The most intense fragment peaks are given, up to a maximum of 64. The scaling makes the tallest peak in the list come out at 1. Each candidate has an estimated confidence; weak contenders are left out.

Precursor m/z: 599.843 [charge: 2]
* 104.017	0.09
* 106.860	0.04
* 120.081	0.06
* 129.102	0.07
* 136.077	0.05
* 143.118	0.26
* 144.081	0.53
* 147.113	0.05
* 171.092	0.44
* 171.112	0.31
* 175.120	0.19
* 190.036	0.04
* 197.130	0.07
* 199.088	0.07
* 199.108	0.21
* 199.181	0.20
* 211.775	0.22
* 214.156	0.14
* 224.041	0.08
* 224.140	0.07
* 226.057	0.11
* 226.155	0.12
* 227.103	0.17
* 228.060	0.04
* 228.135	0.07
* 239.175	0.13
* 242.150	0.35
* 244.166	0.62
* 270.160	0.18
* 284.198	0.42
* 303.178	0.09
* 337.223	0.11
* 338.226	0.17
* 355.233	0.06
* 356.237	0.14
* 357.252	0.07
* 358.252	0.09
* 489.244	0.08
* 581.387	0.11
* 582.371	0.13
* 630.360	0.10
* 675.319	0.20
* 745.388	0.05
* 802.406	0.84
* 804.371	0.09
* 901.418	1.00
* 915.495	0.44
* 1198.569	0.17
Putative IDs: {"GLLLGDQEVVR": 0.99}
Modifications: none
Matched intensity: 28%
Backbone bonds with an ion: 6 of 10
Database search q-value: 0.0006
Protein match: ATP-dependent helicase/deoxyribonuclease subunit B (addB, P23477)
Species: Bacillus subtilis
Precursor neutral mass: 1197.671 Da
Order not shown by the fragments: G1-L2, Q7-V10
Assignments:
* 104.017	0.09 unassigned
* 106.860	0.04 unassigned
* 120.081	0.06 unassigned
* 129.102	0.07 unassigned
* 136.077	0.05 unassigned
* 143.118	0.26 a(2)
* 144.081	0.53 unassigned
* 147.113	0.05 unassigned
* 171.092	0.44 unassigned
* 171.112	0.31 b(2)
* 175.120	0.19 y(1)
* 190.036	0.04 unassigned
* 197.130	0.07 unassigned
* 199.088	0.07 unassigned
* 199.108	0.21 unassigned
* 199.181	0.20 unassigned
* 211.775	0.22 unassigned
* 214.156	0.14 unassigned
* 224.041	0.08 unassigned
* 224.140	0.07 unassigned
* 226.057	0.11 unassigned
* 226.155	0.12 unassigned
* 227.103	0.17 unassigned
* 228.060	0.04 unassigned
* 228.135	0.07 unassigned
* 239.175	0.13 unassigned
* 242.150	0.35 unassigned
* 244.166	0.62 unassigned
* 270.160	0.18 unassigned
* 284.198	0.42 b(3)
* 303.178	0.09 unassigned
* 337.223	0.11 unassigned
* 338.226	0.17 unassigned
* 355.233	0.06 unassigned
* 356.237	0.14 unassigned
* 357.252	0.07 unassigned
* 358.252	0.09 unassigned
* 489.244	0.08 unassigned
* 581.387	0.11 unassigned
* 582.371	0.13 unassigned
* 630.360	0.10 y(5)
* 675.319	0.20 unassigned
* 745.388	0.05 y(6)
* 802.406	0.84 y(7)
* 804.371	0.09 unassigned
* 901.418	1.00 unassigned
* 915.495	0.44 y(8)
* 1198.569	0.17 unassigned

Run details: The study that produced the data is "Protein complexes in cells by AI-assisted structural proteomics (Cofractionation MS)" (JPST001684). The sample under study is from Bacillus subtilis subsp. subtilis str. 168. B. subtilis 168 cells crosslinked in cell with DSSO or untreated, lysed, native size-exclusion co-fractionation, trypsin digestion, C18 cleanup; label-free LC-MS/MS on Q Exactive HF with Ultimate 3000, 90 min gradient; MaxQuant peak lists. Recorded for this sample: strain: 168. Cleaved with trypsin.